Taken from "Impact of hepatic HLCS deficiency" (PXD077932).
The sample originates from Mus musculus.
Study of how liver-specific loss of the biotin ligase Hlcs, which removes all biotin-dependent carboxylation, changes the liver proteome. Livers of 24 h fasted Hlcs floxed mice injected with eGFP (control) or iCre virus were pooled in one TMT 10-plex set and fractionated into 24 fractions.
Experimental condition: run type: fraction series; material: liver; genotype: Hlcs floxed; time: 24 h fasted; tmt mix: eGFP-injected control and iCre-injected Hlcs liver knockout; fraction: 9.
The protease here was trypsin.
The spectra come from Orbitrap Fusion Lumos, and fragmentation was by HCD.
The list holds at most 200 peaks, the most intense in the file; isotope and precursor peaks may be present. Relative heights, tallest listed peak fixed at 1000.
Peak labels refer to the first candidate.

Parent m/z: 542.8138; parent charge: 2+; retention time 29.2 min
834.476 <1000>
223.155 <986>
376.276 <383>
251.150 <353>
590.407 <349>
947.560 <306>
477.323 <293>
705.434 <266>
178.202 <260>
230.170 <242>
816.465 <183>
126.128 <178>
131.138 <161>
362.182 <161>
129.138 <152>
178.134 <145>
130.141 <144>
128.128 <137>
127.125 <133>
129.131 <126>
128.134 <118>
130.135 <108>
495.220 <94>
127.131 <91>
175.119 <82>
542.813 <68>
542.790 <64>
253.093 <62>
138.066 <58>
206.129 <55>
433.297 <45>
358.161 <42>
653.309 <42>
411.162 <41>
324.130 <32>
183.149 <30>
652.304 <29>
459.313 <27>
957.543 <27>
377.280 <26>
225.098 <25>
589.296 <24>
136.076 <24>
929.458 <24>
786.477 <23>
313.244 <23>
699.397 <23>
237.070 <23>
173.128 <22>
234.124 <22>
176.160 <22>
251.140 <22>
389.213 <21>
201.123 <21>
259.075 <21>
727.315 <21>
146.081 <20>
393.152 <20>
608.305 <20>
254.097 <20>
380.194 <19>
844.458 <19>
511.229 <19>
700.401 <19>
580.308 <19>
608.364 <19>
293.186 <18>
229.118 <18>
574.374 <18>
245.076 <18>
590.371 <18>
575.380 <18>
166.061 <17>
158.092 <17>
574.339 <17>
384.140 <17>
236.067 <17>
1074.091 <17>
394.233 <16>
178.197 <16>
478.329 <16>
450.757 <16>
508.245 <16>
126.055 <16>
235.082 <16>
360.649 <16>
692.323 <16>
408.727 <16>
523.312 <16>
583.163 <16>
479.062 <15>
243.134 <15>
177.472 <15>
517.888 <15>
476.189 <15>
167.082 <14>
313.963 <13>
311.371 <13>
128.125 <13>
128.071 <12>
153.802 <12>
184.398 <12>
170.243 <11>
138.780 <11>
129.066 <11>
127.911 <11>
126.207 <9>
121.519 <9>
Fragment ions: 126.128 = tag reporter, 127.125 = tag reporter, 127.131 = tag reporter, 128.125 = tag reporter, 128.128 = tag reporter, 128.134 = tag reporter, 129.131 = tag reporter, 129.138 = tag reporter, 130.135 = tag reporter, 130.141 = tag reporter, 131.138 = tag reporter, 201.123 = internal-DL-CO, 223.155 = a2+, 229.118 = internal-DL, 230.170 = whole tag, 243.134 = internal-IE, 245.076 = internal-ED, 251.150 = b2+, 358.161 = internal-IED, 362.182 = b3-H2O+, 376.276 = y1+, 377.280 = y1+ iso1, 380.194 = b3+, 459.313 = y2-H2O+, 477.323 = y2+, 478.329 = y2+ iso1, 495.220 = b4+, 542.813 = precursor++, 580.308 = a5+, 590.407 = y3+, 608.305 = b5+, 705.434 = y4+, 816.465 = y5-H2O+, 834.476 = y5+, 947.560 = y6+
Plausible peptides:
1. HIEDLTK[+229.1629] (confident, 99%)
Modified residues: a TMT 6/10/11-plex tag on K7; Molecular formula: C45[13C]4H82N11[15N]O15; Calculated mass: 1083.6127 Da; From protein: GRIP and coiled-coil domain-containing protein 2 (Gcc2, Q8CHG3); Observed mass: 1083.613 Da; Order taken from the database: none